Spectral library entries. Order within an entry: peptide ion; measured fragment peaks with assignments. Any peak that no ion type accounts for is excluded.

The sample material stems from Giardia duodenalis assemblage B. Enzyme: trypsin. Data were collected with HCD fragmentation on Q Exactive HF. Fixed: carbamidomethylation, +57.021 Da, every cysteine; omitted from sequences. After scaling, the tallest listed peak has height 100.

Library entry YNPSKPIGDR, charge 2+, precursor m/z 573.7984
84.081  14 "imm K-17",
86.097  5 "imm L/I",
136.076  71 "imm Y",
157.097  6 "internal PS-28",
175.119  31 "y(1)",
185.092  10 "internal PS",
216.134  14 "internal SK",
250.118  12 "a(2)",
261.086  20 "b(2)-17",
278.113  36 "b(2)",
313.186  28 "internal PSK",
343.201  9 "y(6)(2+)",
347.167  4 "y(3)",
386.719  4 "y(7)(2+)",
426.237  6 "y(8)-18(2+)",
435.245  96 "y(8)(2+)",
483.753  7 "y(9)-17(2+)",
492.266  15 "y(9)(2+)",
557.304  100 "y(5)",
565.281  6 "p-17(2+)",
685.398  12 "y(6)",
772.429  16 "y(7)",
869.484  74 "y(8)"
Confidence: 0.99

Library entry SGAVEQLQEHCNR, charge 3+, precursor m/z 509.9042
110.072  59 "imm H",
145.061  77 "b(2)",
175.119  58 "y(1)",
216.098  100 "b(3)",
371.189  20 "internal EQL",
586.248  28 "y(4)",
715.291  26 "y(5)",
843.349  27 "y(6)",
956.425  18 "y(7)"
Confidence: 0.99